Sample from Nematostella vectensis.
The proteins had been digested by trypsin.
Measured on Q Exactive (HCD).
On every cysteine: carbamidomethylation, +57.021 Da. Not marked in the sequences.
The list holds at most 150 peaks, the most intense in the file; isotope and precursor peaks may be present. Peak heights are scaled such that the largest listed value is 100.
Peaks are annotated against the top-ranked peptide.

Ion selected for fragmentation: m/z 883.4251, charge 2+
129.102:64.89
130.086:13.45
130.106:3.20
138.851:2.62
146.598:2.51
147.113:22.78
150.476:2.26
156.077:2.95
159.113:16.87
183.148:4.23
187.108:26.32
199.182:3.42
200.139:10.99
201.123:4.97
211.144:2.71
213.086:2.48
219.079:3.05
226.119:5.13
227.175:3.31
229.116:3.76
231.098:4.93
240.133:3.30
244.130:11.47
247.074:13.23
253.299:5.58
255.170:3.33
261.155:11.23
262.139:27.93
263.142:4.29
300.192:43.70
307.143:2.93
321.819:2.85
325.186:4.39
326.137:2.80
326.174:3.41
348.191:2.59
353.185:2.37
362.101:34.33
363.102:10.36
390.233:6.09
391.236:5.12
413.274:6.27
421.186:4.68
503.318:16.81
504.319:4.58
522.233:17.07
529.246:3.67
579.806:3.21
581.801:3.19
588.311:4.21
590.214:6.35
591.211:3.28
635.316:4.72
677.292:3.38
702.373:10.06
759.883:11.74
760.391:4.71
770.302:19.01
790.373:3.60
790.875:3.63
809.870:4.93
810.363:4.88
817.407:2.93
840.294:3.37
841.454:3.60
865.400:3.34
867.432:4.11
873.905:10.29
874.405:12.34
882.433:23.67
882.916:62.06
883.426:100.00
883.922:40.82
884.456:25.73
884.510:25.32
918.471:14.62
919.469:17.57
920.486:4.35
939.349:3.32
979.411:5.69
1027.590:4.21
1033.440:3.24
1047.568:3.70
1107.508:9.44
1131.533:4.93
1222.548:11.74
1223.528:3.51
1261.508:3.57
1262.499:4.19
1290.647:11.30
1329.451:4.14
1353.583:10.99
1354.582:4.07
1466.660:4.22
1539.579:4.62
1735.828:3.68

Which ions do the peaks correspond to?
y1 +K = 147.11 | y2 +N = 261.16 | y3 +C = 421.19 | y4 +T = 522.23 | y5 +I = 635.32 | y8 +DND = 979.41 | y9 +K = 1107.51 | y11 +MD = 1353.58 | y11++ = 677.29 | y12 +L = 1466.66 | y13++ +L = 790.37 | b2 +SV = 187.11 | b3 +L = 300.19 | b4 +L = 413.27 | b10 = 1131.53 | y1-H2O = 129.10 | y1-NH3 = 130.09 | y2-NH3 = 244.13 | a2 = 159.11 | precursor++ = 883.43 | y1-H2O 13C = 130.11 | y13++ 13C = 790.88 | precursor++ 13C = 883.92 | y11 13C = 1354.58

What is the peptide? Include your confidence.
SVLLMDKDNDITCNK
How sure: 99%

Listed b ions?
b2, b3, b4 and b10.

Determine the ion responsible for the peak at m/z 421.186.
Identity of m/z 421.186: y3 - the last 3 residues (CNK), charge 1+.

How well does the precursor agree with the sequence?
From the calculated m/z, 883.4266, an error of -1.7 ppm follows.